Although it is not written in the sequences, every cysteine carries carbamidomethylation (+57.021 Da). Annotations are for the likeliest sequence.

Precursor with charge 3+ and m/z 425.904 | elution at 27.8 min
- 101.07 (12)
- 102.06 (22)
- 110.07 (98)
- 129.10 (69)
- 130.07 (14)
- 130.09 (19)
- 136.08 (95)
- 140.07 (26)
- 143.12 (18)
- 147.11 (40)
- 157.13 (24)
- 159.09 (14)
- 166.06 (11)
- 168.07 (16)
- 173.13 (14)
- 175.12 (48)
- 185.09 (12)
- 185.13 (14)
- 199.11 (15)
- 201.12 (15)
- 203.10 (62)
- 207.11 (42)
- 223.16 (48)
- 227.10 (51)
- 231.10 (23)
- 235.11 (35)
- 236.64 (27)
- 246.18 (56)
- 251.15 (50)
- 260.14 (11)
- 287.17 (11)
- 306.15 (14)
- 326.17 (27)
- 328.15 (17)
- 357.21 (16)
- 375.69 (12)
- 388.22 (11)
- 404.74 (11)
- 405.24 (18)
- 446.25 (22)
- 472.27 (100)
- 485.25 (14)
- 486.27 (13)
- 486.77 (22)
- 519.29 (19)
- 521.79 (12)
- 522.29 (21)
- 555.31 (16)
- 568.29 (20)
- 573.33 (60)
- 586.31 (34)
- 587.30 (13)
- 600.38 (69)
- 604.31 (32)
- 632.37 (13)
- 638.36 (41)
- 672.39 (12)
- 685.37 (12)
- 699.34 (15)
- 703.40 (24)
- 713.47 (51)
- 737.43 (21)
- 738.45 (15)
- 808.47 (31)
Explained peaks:
mz,ion
147.11,y1
246.18,y2
472.27,y4
236.64,y4 2+
573.33,y5
287.17,y5 2+
672.39,y6
604.31,b5
129.10,y1-H2O
130.09,y1-NH3
357.21,y3-H2O
555.31,y5-H2O
485.25,b4-H2O
685.37,b6-H2O
326.17,PEV internal
328.15,TPE internal
102.06,imm(E)
159.09,imm(W)
First choice: KTWSTVTPEVK, probability 99%
Modified residues: none | Theoretical neutral mass: 1274.6871 Da | Matched intensity: 31% | Bonds covered: 5 of 10 | Species: Mus musculus | Observed mass: 1274.690 Da | Order not fixed by the main ion series: K1-T5, P8-E9

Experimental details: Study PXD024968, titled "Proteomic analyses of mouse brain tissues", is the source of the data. Species: Mus musculus. Digestion: trypsin. The instrument was Q Exactive HF, and the fragmentation method was HCD.